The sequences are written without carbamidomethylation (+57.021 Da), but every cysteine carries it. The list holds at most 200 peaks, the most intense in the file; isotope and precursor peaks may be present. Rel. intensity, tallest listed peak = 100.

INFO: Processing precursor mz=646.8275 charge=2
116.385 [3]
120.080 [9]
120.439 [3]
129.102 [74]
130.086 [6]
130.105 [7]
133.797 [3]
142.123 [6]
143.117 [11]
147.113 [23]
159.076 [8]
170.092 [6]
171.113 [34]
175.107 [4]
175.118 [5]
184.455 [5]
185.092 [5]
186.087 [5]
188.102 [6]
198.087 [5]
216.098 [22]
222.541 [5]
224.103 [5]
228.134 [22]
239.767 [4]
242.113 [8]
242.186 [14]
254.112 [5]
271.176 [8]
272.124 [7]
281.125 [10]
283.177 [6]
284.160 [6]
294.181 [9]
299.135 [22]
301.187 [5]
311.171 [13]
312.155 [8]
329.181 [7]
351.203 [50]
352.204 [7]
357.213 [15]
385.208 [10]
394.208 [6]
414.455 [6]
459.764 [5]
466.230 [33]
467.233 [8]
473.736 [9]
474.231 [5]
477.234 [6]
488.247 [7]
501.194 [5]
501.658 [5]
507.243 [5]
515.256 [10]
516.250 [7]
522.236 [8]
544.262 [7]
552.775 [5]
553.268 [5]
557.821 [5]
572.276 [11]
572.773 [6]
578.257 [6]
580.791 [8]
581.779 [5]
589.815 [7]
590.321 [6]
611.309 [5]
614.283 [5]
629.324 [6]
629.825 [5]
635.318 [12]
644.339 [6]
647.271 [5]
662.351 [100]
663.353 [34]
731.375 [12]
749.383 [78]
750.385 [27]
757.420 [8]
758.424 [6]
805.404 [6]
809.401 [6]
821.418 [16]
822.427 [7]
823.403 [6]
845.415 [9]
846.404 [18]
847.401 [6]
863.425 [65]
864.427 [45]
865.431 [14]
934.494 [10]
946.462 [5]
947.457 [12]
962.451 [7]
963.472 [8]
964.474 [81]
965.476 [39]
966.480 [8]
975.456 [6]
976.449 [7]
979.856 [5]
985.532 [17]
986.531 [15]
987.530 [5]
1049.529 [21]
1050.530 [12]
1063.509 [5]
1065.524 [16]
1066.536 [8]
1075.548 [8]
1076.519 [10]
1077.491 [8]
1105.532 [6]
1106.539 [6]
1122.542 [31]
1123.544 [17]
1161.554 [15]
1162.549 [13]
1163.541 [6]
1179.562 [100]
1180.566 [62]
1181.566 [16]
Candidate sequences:
- IGGTTNSPVDGFK, very high, 99%
Formula: C56H89N15O20
Theoretical neutral mass: 1291.6408 Da
Intensity explained: 71%
Backbone bonds with an ion: 11 of 12
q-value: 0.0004
Organism: Flavobacterium johnsoniae
Precursor neutral mass: 1291.640 Da
Peak assignments:
ion	m/z
y6	662.351
y12	1179.562
y9	964.474
y7	749.383
y1-H2O	129.102
y8	863.425
y12 iso1	1180.566
y3	351.203
y8 iso1	864.427
y9 iso1	965.476
y6 iso1	663.353
b2	171.113
y4	466.230
y11	1122.542
y7 iso1	750.385
y1	147.113
TN internal	216.098
NSP internal	299.135
b3	228.134
y8-NH3	846.404
y11 iso1	1123.544
y12 iso2	1181.566
y10	1065.524
y12-H2O	1161.554
y8 iso2	865.431
y12-H2O iso1	1162.549
b4-H2O	311.171
y7-H2O	731.375
a2	143.117
NSP-H2O internal	281.125
imm. F	120.080
y9-H2O++	473.736
y8-H2O	845.415
y2	294.181
y10 iso1	1066.536
GT internal	159.076
y9 iso2	966.480
PVD internal	312.155
y4 iso1	467.233
b4	329.181
y1-H2O iso1	130.105
y3 iso1	352.204
VDG internal	272.124
SPV internal	284.160
y6-H2O	644.339
y8-NH3 iso1	847.401
TN-CO internal	188.102
y1-NH3	130.086
y9-NH3++	474.231
b7-NH3	614.283
y9-H2O	946.462
SP internal	185.092
a4	301.187
y11-H2O++	552.775
TN-H2O internal	198.087

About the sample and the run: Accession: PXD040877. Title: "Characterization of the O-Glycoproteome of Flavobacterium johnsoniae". Species: Flavobacterium johnsoniae UW101. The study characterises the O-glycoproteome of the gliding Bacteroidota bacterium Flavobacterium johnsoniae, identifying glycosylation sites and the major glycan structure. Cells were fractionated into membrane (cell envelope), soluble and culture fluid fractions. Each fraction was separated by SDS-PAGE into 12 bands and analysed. Sample conditions: strain: UW101; extract: SDS-PAGE gel bands, trypsin digest. Protein cleavage by trypsin. Instrument used: Orbitrap Fusion Lumos.